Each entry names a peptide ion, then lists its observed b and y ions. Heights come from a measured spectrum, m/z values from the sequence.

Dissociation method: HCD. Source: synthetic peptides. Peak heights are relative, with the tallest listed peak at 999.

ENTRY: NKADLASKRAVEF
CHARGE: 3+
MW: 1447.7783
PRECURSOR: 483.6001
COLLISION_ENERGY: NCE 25
| Mass | norm. int. | Annotation |
| ---: | ---: | ---: |
| 166.086 | 396 | y1 |
| 243.145 | 111 | b2 |
| 295.129 | 32 | y2 |
| 307.169 | 16 | b6++ |
| 314.182 | 48 | b3 |
| 375.219 | 16 | y6++ |
| 418.735 | 63 | y7++ |
| 429.209 | 174 | b4 |
| 454.253 | 48 | y8++ |
| 492.783 | 32 | b9++ |
| 510.795 | 444 | y9++ |
| 528.301 | 16 | b10++ |
| 542.293 | 95 | b5 |
| 568.309 | 111 | y10++ |
| 577.836 | 159 | b11++ |
| 603.828 | 999 | y11++ |
| 613.330 | 32 | b6 |
| 621.336 | 32 | y5 |
| 642.357 | 333 | b12++ |
| 667.875 | 159 | y12++ |
| 749.430 | 16 | y6 |
| 836.462 | 63 | y7 |
END

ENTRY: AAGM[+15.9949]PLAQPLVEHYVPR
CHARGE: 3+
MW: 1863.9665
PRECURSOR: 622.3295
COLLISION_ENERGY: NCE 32
| Mass | norm. int. | Annotation |
| ---: | ---: | ---: |
| 143.081 | 160 | b2 |
| 175.119 | 30 | y1 |
| 200.103 | 999 | b3 |
| 272.172 | 200 | y2 |
| 336.185 | 90 | y5++ |
| 347.138 | 390 | b4 |
| 371.240 | 100 | y3 |
| 400.706 | 30 | y6++ |
| 450.240 | 60 | y7++ |
| 506.782 | 30 | y8++ |
| 534.303 | 160 | y4 |
| 555.309 | 559 | y9++ |
| 557.275 | 30 | b6 |
| 619.338 | 40 | y10++ |
| 628.312 | 10 | b7 |
| 654.857 | 250 | y11++ |
| 671.362 | 230 | y5 |
| 711.399 | 100 | y12++ |
| 756.371 | 30 | b8 |
| 759.925 | 839 | y13++ |
| 800.405 | 240 | y6 |
| 899.473 | 170 | y7 |
| 1012.557 | 70 | y8 |
| 1109.610 | 969 | y9 |
| 1237.669 | 80 | y10 |
| 1308.706 | 110 | y11 |
| 1421.790 | 10 | y12 |
END

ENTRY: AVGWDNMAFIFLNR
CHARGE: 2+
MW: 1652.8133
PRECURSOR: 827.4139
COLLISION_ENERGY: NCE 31
| Mass | norm. int. | Annotation |
| ---: | ---: | ---: |
| 171.113 | 210 | b2 |
| 175.119 | 100 | y1 |
| 228.134 | 110 | b3 |
| 289.162 | 150 | y2 |
| 402.246 | 250 | y3 |
| 414.214 | 60 | b4 |
| 529.241 | 60 | b5 |
| 549.314 | 669 | y4 |
| 662.398 | 380 | y5 |
| 774.324 | 80 | b7 |
| 809.467 | 789 | y6 |
| 880.504 | 999 | y7 |
| 992.429 | 20 | b9 |
| 1011.544 | 380 | y8 |
| 1125.587 | 450 | y9 |
| 1240.614 | 779 | y10 |
| 1426.694 | 50 | y11 |
| 1483.715 | 260 | y12 |
END

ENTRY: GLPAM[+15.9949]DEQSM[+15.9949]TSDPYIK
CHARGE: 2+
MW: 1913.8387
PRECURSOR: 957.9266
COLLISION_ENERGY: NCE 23
| Mass | norm. int. | Annotation |
| ---: | ---: | ---: |
| 147.113 | 10 | y1 |
| 486.238 | 10 | b5 |
| 520.313 | 120 | y4 |
| 635.340 | 10 | y5 |
| 722.372 | 10 | y6 |
| 730.308 | 10 | b7 |
| 788.829 | 10 | y13++ |
| 823.420 | 20 | y7 |
| 858.366 | 10 | b8 |
| 872.874 | 999 | y15++ |
| 970.455 | 10 | y8 |
| 1057.487 | 30 | y9 |
| 1185.546 | 20 | y10 |
| 1314.588 | 10 | y11 |
| 1395.540 | 60 | b13 |
| 1429.615 | 20 | y12 |
| 1576.651 | 10 | y13 |
END

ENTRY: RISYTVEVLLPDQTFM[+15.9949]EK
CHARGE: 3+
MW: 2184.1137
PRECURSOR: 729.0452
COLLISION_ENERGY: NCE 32
| Mass | norm. int. | Annotation |
| ---: | ---: | ---: |
| 147.113 | 90 | y1 |
| 276.155 | 20 | y2 |
| 360.706 | 40 | b6++ |
| 423.191 | 110 | y3 |
| 425.227 | 230 | b7++ |
| 474.761 | 150 | b8++ |
| 506.226 | 390 | y8++ |
| 520.288 | 30 | b4 |
| 531.303 | 30 | b9++ |
| 562.768 | 70 | y9++ |
| 570.259 | 100 | y4 |
| 621.336 | 120 | b5 |
| 671.307 | 110 | y5 |
| 693.885 | 10 | b12++ |
| 720.404 | 260 | b6 |
| 799.365 | 130 | y6 |
| 849.446 | 999 | b7 |
| 914.392 | 150 | y7 |
| 948.515 | 929 | b8 |
| 1011.445 | 979 | y8 |
| 1061.599 | 669 | b9 |
| 1124.529 | 120 | y9 |
| 1174.683 | 200 | b10 |
| 1237.613 | 30 | y10 |
END

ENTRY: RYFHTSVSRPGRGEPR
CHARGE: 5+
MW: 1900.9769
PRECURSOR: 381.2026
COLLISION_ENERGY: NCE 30
| Mass | norm. int. | Annotation |
| ---: | ---: | ---: |
| 175.119 | 70 | y1 |
| 256.809 | 40 | y7+++ |
| 272.172 | 490 | y2 |
| 302.653 | 120 | b4++ |
| 320.172 | 200 | b2 |
| 336.183 | 20 | y6++ |
| 337.853 | 20 | y9+++ |
| 353.177 | 50 | b5++ |
| 370.876 | 60 | y10+++ |
| 378.865 | 20 | b9+++ |
| 384.709 | 270 | y7++ |
| 396.693 | 20 | b6++ |
| 399.886 | 420 | y11+++ |
| 433.569 | 999 | y12+++ |
| 458.236 | 30 | y4 |
| 467.240 | 490 | b3 |
| 479.255 | 80 | y13+++ |
| 489.743 | 10 | b8++ |
| 506.276 | 20 | y9++ |
| 528.278 | 10 | y14+++ |
| 555.810 | 10 | y10++ |
| 599.326 | 20 | y11++ |
| 604.299 | 40 | b4 |
| 649.850 | 10 | y12++ |
END

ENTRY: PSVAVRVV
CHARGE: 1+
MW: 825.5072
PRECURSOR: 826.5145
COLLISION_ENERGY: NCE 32
| Mass | norm. int. | Annotation |
| ---: | ---: | ---: |
| 185.092 | 130 | b2 |
| 284.160 | 390 | b3 |
| 355.198 | 909 | b4 |
| 373.256 | 160 | y3 |
| 454.266 | 310 | b5 |
| 472.324 | 80 | y4 |
| 543.361 | 50 | y5 |
| 610.367 | 999 | b6 |
| 642.430 | 70 | y6 |
| 709.436 | 310 | b7 |
| 729.462 | 50 | y7 |
END

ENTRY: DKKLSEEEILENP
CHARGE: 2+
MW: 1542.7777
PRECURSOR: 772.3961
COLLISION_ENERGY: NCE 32
| Mass | norm. int. | Annotation |
| ---: | ---: | ---: |
| 116.071 | 999 | y1 |
| 230.114 | 500 | y2 |
| 244.129 | 120 | b2 |
| 359.156 | 90 | y3 |
| 372.224 | 100 | b3 |
| 415.716 | 30 | b7++ |
| 472.240 | 50 | y4 |
| 480.238 | 210 | b8++ |
| 485.308 | 190 | b4 |
| 536.780 | 380 | b9++ |
| 572.340 | 70 | b5 |
| 593.322 | 150 | b10++ |
| 657.843 | 170 | b11++ |
| 701.383 | 130 | b6 |
| 714.864 | 170 | b12++ |
| 830.425 | 160 | b7 |
| 959.468 | 360 | b8 |
| 1072.552 | 450 | b9 |
| 1185.636 | 180 | b10 |
| 1314.679 | 190 | b11 |
| 1428.722 | 40 | b12 |
END

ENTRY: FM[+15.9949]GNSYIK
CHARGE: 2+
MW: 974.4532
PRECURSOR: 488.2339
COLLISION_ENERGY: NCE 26
| Mass | norm. int. | Annotation |
| ---: | ---: | ---: |
| 147.113 | 160 | y1 |
| 260.197 | 70 | y2 |
| 295.111 | 150 | b2 |
| 352.133 | 10 | b3 |
| 414.700 | 100 | y7++ |
| 423.260 | 30 | y3 |
| 466.175 | 10 | b4 |
| 510.292 | 40 | y4 |
| 553.208 | 20 | b5 |
| 624.335 | 30 | y5 |
| 681.357 | 999 | y6 |
| 716.271 | 30 | b6 |
| 828.392 | 290 | y7 |
END

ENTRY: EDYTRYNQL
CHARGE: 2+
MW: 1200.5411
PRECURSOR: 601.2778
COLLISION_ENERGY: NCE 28
| Mass | norm. int. | Annotation |
| ---: | ---: | ---: |
| 132.102 | 405 | y1 |
| 245.077 | 742 | b2 |
| 260.160 | 297 | y2 |
| 374.203 | 108 | y3 |
| 408.140 | 95 | b3 |
| 471.701 | 162 | b7++ |
| 479.243 | 54 | y7++ |
| 535.731 | 432 | b8++ |
| 537.267 | 54 | y4 |
| 665.289 | 419 | b5 |
| 693.368 | 419 | y5 |
| 794.416 | 837 | y6 |
| 828.352 | 338 | b6 |
| 942.395 | 999 | b7 |
| 957.479 | 972 | y7 |
| 1070.454 | 432 | b8 |
| 1072.506 | 203 | y8 |
END

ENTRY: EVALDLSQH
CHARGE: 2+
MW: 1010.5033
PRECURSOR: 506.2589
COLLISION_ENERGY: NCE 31
| Mass | norm. int. | Annotation |
| ---: | ---: | ---: |
| 156.077 | 999 | y1 |
| 229.118 | 200 | b2 |
| 284.135 | 50 | y2 |
| 300.155 | 160 | b3 |
| 356.685 | 20 | y6++ |
| 371.167 | 160 | y3 |
| 392.203 | 20 | y7++ |
| 413.239 | 10 | b4 |
| 484.251 | 180 | y4 |
| 599.278 | 380 | y5 |
| 712.362 | 120 | y6 |
| 783.400 | 250 | y7 |
| 856.441 | 10 | b8 |
END

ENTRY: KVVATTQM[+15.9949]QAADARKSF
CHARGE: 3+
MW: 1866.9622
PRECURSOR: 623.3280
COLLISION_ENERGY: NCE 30
| Mass | norm. int. | Annotation |
| ---: | ---: | ---: |
| 166.086 | 43 | y1 |
| 228.171 | 128 | b2 |
| 253.118 | 57 | y2 |
| 304.679 | 143 | y5++ |
| 327.239 | 143 | b3 |
| 397.711 | 57 | y7++ |
| 398.276 | 71 | b4 |
| 433.230 | 71 | y8++ |
| 438.236 | 114 | b8++ |
| 499.324 | 57 | b5 |
| 502.266 | 43 | b9++ |
| 570.777 | 100 | y10++ |
| 608.352 | 200 | y5 |
| 634.806 | 57 | y11++ |
| 685.330 | 128 | y12++ |
| 723.378 | 200 | y6 |
| 728.430 | 128 | b7 |
| 735.854 | 214 | y13++ |
| 771.372 | 385 | y14++ |
| 794.416 | 428 | y7 |
| 820.907 | 999 | y15++ |
| 865.453 | 243 | y8 |
| 870.441 | 314 | y16++ |
| 875.466 | 86 | b8 |
| 993.511 | 114 | y9 |
| 1140.547 | 71 | y10 |
END

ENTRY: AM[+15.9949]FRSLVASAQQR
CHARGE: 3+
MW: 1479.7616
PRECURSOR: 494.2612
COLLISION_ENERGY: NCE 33
| Mass | norm. int. | Annotation |
| ---: | ---: | ---: |
| 175.119 | 160 | y1 |
| 216.122 | 20 | y3++ |
| 219.080 | 50 | b2 |
| 251.640 | 30 | y4++ |
| 261.628 | 10 | b4++ |
| 295.156 | 50 | y5++ |
| 303.178 | 110 | y2 |
| 305.144 | 30 | b5++ |
| 330.675 | 20 | y6++ |
| 361.686 | 90 | b6++ |
| 411.221 | 40 | b7++ |
| 431.236 | 300 | y3 |
| 502.273 | 360 | y4 |
| 522.249 | 30 | b4 |
| 558.318 | 20 | y10++ |
| 589.305 | 869 | y5 |
| 609.281 | 130 | b5 |
| 631.852 | 270 | y11++ |
| 660.342 | 999 | y6 |
| 705.370 | 50 | y12++ |
| 722.365 | 619 | b6 |
| 759.411 | 150 | y7 |
| 821.434 | 240 | b7 |
| 892.471 | 70 | b8 |
| 979.503 | 20 | b9 |
END